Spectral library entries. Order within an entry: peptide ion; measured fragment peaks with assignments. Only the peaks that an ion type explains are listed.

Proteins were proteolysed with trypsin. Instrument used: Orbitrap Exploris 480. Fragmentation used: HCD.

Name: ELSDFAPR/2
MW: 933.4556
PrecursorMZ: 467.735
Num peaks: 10
120.080 63 imm F
175.118 33 y1
215.138 100 a2
225.123 23 b2-H2O
255.145 33 y2-NH3
272.171 49 y2
343.208 45 y3
490.275 98 y4
605.302 31 y5
692.333 84 y6
Conf.: secure, 99%